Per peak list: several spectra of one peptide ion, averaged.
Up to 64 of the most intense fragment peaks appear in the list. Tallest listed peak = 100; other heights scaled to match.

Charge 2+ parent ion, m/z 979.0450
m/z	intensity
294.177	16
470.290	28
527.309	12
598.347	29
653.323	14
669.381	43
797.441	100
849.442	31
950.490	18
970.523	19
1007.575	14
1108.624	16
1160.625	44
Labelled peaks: 294.18 = y2, 653.32 = y5, 849.44 = y7, 950.49 = y8, 1160.63 = y10, 470.29 = b4, 527.31 = b5, 598.35 = b6, 669.38 = b7, 797.44 = b8, 1007.58 = b10, 1108.62 = b11, 970.52 = p-NH3 2+
Peptide matches: {"KDLIGAAQPITPVMLDFK": "near certain"}
Modified residues: none | Formula: C90H149N21O25S | Matched intensity: 100% | Bond coverage: 9 of 17 | Residues whose order the peaks leave open: K1-I4, P9-I10, P12-V13, M14-D16, F17-K18

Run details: Species: Zea mays. Peptide fragmentation: CID.